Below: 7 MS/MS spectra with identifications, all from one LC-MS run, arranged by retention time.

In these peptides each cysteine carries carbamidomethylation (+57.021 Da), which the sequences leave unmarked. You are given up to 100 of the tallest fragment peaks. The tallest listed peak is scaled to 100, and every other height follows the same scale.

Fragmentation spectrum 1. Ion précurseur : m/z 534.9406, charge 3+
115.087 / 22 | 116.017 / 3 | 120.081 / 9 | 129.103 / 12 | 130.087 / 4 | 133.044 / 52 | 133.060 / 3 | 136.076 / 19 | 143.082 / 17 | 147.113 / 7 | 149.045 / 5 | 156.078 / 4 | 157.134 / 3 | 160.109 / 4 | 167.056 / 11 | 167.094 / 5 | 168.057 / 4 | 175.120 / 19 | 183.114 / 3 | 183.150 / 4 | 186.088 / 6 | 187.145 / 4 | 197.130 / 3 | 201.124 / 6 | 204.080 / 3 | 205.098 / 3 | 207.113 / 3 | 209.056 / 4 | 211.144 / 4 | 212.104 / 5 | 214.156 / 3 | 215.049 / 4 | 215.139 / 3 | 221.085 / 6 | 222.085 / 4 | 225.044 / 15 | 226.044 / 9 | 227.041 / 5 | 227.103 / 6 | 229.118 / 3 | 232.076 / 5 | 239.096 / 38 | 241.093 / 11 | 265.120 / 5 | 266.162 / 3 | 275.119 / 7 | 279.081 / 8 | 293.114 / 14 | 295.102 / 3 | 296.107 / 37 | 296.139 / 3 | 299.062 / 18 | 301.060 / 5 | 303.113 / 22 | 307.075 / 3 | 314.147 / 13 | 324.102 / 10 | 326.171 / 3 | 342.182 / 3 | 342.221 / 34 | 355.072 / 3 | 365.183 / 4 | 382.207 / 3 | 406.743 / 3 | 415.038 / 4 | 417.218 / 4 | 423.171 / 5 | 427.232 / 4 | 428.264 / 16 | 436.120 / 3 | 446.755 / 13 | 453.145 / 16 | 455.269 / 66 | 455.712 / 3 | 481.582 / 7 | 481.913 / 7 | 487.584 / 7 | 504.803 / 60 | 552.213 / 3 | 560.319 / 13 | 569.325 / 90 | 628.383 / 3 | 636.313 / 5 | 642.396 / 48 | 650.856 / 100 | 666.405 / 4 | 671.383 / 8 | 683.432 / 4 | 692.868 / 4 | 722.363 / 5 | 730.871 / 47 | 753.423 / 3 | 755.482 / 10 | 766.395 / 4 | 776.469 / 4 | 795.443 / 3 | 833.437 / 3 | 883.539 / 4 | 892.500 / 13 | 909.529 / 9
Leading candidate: AACYEVPEVRPGVR, 99%
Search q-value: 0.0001
Peak assignments:
m/z 115.087: a2
m/z 133.044: immonium C(cam)
m/z 136.076: immonium Y
m/z 143.082: b2
m/z 175.120: y1
m/z 197.130: int VP
m/z 201.124: int EV-CO
m/z 204.080: int AC-CO
m/z 227.103: int PE
m/z 229.118: int EV
m/z 232.076: int AC
m/z 265.120: int YE-CO
m/z 275.119: a3
m/z 293.114: int YE
m/z 296.107: int CY-CO
m/z 303.113: b3
m/z 324.102: int CY
m/z 326.171: int EVP
m/z 342.221: y6++
m/z 406.743: y7++
m/z 428.264: y4
m/z 446.755: y8-NH3++
m/z 453.145: int CYE
m/z 455.269: y8++
m/z 487.584: y12+++
m/z 504.803: y9++
m/z 552.213: int CYEV
m/z 560.319: y10-H2O++
m/z 569.325: y10++
m/z 650.856: y11++
m/z 666.405: y6-NH3
m/z 683.432: y6
m/z 722.363: y12-NH3++
m/z 730.871: y12++
m/z 766.395: y13++
m/z 795.443: y7-NH3
m/z 892.500: y8-NH3
m/z 909.529: y8

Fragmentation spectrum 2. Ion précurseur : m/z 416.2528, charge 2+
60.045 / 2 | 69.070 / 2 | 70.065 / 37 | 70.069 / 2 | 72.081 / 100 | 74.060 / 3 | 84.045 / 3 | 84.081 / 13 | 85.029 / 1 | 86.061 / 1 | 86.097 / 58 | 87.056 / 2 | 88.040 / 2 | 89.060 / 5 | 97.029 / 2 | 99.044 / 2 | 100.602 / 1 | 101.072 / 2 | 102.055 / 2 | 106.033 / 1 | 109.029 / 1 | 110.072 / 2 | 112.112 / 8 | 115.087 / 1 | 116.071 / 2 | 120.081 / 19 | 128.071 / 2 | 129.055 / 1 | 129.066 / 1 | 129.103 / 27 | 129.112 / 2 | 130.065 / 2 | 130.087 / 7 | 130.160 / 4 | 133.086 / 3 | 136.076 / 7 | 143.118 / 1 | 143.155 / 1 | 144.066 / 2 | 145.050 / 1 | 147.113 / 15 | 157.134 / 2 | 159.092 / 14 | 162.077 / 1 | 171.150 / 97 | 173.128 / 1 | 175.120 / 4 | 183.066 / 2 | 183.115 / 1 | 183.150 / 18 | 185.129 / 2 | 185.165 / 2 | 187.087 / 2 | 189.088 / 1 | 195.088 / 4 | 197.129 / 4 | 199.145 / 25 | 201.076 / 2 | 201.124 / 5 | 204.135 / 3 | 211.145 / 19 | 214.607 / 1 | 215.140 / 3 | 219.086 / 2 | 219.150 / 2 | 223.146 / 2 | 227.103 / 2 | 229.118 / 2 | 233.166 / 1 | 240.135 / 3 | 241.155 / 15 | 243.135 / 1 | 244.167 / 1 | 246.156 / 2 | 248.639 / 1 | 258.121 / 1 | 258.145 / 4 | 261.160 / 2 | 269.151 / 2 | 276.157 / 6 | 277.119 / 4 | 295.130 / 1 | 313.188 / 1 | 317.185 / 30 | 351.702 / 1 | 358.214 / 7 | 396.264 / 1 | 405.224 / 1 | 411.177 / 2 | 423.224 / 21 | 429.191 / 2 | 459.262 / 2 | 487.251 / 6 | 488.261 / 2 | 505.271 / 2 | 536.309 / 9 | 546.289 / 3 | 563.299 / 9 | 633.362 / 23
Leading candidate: VVPLFEK, 98%
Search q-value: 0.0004
Peak assignments:
m/z 70.065: immonium P
m/z 72.081: immonium V
m/z 84.045: immonium E-H2O
m/z 84.081: immonium K-NH3
m/z 86.097: immonium L/I
m/z 102.055: immonium E
m/z 120.081: immonium F
m/z 129.103: y1-H2O
m/z 130.087: y1-NH3
m/z 147.113: y1
m/z 171.150: a2
m/z 183.150: int PL-CO
m/z 197.129: int VP
m/z 199.145: b2
m/z 211.145: int PL
m/z 233.166: int LF-CO
m/z 258.145: y2-H2O
m/z 261.160: int LF
m/z 276.157: y2
m/z 277.119: int FE
m/z 317.185: y5++
m/z 358.214: int PLF
m/z 423.224: y3
m/z 536.309: y4
m/z 633.362: y5

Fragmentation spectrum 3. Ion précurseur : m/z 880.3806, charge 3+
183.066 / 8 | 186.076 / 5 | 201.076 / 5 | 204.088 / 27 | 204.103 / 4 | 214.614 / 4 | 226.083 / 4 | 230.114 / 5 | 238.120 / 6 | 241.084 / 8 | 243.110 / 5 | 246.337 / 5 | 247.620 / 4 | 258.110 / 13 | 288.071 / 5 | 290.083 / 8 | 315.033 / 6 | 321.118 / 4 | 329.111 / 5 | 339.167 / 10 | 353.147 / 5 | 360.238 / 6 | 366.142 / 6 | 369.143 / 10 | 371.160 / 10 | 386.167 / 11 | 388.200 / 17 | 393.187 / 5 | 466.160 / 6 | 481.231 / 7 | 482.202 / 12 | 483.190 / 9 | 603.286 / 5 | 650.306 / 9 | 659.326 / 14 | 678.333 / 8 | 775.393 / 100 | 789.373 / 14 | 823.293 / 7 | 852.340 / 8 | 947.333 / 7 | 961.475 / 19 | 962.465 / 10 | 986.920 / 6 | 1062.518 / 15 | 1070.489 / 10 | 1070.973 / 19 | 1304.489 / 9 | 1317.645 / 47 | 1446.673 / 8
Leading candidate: QEQNPASDYCEPSATWPCASGKR, 90%
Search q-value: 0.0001
Peak assignments:
m/z 230.114: a2
m/z 241.084: b2-NH3
m/z 243.110: int QN
m/z 258.110: b2
m/z 290.083: int CE
m/z 360.238: y3
m/z 369.143: b3-NH3
m/z 371.160: int PASD
m/z 386.167: b3
m/z 388.200: y7++
m/z 481.231: y8++
m/z 482.202: b4-H2O
m/z 483.190: b4-NH3
m/z 659.326: y12++
m/z 678.333: y6
m/z 775.393: y7
m/z 852.340: b8-H2O
m/z 961.475: y8
m/z 1062.518: y9
m/z 1304.489: b11-H2O
m/z 1317.645: y12
m/z 1446.673: y13

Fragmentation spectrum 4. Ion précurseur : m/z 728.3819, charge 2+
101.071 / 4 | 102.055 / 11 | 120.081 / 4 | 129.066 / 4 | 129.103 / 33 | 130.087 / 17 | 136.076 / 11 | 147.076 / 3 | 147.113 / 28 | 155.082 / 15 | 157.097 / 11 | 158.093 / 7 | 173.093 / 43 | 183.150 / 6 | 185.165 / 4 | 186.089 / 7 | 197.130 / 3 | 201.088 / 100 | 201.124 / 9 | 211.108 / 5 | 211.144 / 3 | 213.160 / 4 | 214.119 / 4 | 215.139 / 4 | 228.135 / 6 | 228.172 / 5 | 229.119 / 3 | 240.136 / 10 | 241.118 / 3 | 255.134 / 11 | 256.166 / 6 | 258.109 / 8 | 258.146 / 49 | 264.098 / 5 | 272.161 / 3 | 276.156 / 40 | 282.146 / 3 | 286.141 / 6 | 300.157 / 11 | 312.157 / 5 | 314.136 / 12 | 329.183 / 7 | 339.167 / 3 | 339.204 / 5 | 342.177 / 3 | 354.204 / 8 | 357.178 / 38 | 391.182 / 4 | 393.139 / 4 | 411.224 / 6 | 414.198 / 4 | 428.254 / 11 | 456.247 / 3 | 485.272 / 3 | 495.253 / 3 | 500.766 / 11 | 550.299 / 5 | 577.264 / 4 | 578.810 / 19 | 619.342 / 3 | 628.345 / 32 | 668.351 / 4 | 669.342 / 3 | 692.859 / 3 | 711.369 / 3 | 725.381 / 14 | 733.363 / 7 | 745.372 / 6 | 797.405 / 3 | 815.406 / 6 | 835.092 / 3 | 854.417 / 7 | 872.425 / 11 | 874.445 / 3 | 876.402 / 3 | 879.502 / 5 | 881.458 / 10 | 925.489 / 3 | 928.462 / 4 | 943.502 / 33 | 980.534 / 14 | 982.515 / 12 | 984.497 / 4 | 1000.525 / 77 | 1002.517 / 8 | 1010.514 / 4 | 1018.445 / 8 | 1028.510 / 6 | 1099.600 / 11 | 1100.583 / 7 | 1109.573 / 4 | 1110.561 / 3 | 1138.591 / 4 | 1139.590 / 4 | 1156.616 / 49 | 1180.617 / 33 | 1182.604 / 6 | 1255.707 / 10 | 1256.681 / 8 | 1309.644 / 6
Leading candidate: AEVGVGPLRWDEK, 99%
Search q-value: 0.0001
Peak assignments:
m/z 102.055: immonium E
m/z 129.103: y1-H2O
m/z 130.087: y1-NH3
m/z 147.113: y1
m/z 155.082: int GP
m/z 157.097: int VG
m/z 173.093: a2
m/z 183.150: int PL-CO
m/z 201.088: b2
m/z 201.124: int EV-CO
m/z 211.108: int EV-H2O
m/z 211.144: int PL
m/z 214.119: int GVG
m/z 229.119: int EV
m/z 256.166: int VGV
m/z 258.146: y2-H2O
m/z 272.161: a3
m/z 276.156: y2
m/z 282.146: b3-H2O
m/z 286.141: int EVG
m/z 300.157: b3
m/z 329.183: a4
m/z 339.167: b4-H2O
m/z 357.178: b4
m/z 391.182: y3
m/z 428.254: a5
m/z 456.247: b5
m/z 495.253: b6-H2O
m/z 500.766: y8++
m/z 550.299: y9++
m/z 577.264: y4
m/z 578.810: y10++
m/z 619.342: y11-H2O++
m/z 628.345: y11++
m/z 668.351: int PLRWD
m/z 692.859: y12++
m/z 733.363: y5
m/z 879.502: b9
m/z 925.489: y7-H2O
m/z 943.502: y7
m/z 982.515: y8-H2O
m/z 1000.525: y8
m/z 1099.600: y9
m/z 1139.590: y10-NH3
m/z 1156.616: y10
m/z 1180.617: b11
m/z 1309.644: b12

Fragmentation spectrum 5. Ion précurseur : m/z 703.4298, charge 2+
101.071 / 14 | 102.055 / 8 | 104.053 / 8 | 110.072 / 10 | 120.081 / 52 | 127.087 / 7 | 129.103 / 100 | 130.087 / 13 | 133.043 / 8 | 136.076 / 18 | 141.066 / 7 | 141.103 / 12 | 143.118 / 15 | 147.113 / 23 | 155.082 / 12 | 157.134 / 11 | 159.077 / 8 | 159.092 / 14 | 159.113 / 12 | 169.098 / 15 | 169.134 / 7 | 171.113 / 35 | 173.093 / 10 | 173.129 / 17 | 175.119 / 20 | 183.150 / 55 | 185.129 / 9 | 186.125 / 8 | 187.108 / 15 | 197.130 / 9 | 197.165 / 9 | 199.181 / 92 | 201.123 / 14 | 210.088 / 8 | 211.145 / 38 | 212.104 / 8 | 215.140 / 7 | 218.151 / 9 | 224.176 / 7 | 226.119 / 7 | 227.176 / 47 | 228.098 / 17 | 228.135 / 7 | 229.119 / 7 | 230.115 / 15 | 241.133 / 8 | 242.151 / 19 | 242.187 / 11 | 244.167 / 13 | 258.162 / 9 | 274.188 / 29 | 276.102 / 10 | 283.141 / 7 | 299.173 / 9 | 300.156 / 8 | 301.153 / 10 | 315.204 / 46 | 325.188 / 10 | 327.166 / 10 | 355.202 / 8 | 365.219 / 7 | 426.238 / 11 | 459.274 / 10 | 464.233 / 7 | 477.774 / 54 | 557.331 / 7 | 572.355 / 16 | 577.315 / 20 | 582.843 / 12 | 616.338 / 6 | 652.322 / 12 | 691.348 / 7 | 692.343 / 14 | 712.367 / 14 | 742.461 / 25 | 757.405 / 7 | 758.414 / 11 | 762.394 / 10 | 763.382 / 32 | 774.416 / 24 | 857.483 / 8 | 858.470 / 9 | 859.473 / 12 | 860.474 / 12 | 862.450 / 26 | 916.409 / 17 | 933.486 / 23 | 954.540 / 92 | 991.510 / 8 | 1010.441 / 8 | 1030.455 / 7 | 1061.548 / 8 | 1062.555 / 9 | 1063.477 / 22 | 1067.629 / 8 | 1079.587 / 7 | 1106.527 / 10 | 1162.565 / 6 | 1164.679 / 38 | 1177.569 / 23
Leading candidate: KLPLPDGILINGR, 99%
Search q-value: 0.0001
Peak assignments:
m/z 175.119: y1
m/z 224.176: b2-H2O
m/z 242.187: b2
m/z 459.274: y4
m/z 477.774: y9++
m/z 572.355: y5
m/z 582.843: y11++
m/z 742.461: y7
m/z 857.483: y8
m/z 954.540: y9
m/z 1067.629: y10
m/z 1164.679: y11

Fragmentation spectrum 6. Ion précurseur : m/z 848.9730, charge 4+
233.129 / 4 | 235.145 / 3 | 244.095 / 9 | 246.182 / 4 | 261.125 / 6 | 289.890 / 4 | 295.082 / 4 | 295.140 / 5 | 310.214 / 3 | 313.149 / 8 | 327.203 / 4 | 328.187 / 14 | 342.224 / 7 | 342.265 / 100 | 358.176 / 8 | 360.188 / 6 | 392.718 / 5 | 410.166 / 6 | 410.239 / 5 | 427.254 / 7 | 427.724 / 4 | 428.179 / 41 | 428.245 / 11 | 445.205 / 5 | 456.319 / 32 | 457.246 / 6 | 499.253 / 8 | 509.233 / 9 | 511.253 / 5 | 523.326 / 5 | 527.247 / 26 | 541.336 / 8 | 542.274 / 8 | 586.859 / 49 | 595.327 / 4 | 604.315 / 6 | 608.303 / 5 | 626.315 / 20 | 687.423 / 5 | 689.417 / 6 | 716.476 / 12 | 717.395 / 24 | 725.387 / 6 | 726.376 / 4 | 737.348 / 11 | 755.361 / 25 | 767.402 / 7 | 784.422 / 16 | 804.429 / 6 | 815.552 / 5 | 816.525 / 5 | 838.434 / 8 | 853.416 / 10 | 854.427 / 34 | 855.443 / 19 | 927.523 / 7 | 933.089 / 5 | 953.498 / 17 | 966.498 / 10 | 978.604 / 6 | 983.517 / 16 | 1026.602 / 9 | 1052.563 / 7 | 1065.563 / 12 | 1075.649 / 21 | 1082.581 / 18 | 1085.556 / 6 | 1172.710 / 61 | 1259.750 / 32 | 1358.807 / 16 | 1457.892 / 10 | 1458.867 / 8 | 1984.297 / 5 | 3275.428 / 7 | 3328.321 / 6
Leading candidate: IVNTLNEAQVPSQDVVEVVVSPPYVFLPLVK, 99%
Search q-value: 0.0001
Peak assignments:
m/z 233.129: int PY-CO
m/z 244.095: int NE
m/z 246.182: y2
m/z 261.125: int PY
m/z 295.140: int PSQ-H2O
m/z 310.214: int PLV
m/z 313.149: int PSQ
m/z 327.203: b3
m/z 328.187: int VVE
m/z 358.176: int PPY
m/z 410.239: b4-H2O
m/z 427.254: int VVEV
m/z 428.179: int PSQD
m/z 428.245: b4
m/z 456.319: y4
m/z 457.246: int PPYV
m/z 523.326: b5-H2O
m/z 527.247: int PSQDV
m/z 541.336: b5
m/z 586.859: y10++
m/z 604.315: int PPYVF
m/z 626.315: int PSQDVV
m/z 716.476: y6
m/z 717.395: int PPYVFL
m/z 767.402: b7-NH3
m/z 784.422: b7
m/z 815.552: y7
m/z 838.434: b8-NH3
m/z 966.498: b9-NH3
m/z 978.604: y8
m/z 983.517: b9
m/z 1065.563: b10-NH3
m/z 1075.649: y9
m/z 1082.581: b10
m/z 1172.710: y10
m/z 1259.750: y11
m/z 1358.807: y12
m/z 1457.892: y13

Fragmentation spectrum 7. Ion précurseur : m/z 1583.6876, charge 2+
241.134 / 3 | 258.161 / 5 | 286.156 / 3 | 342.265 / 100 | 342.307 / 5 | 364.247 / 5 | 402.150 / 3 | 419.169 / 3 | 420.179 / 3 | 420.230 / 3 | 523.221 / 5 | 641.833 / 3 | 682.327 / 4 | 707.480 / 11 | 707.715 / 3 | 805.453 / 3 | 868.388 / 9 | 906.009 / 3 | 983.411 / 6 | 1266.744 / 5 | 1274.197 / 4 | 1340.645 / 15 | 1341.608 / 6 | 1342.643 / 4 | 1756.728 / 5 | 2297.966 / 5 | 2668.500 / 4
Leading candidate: WVFDASYPFYDSSTCPFIDGEFDCLK, 90%
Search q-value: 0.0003
Peak assignments:
m/z 258.161: a2
m/z 286.156: b2
m/z 420.230: y3
m/z 523.221: int PFYD
m/z 682.327: y5
m/z 868.388: y7
m/z 983.411: y8
m/z 1340.645: y11
m/z 2297.966: y19

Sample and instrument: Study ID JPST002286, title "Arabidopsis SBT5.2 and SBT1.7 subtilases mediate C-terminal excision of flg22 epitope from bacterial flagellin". Recorded for this sample: organism: Arabidopsis thaliana; strain: Columbia; material: submerged culture medium; genotype: wild type; medium: B5 liquid medium with 1% sucrose; extract: Lys-C/trypsin digest. Cleaved with trypsin. The measurements used Q Exactive as the mass spectrometer and HCD for fragmentation.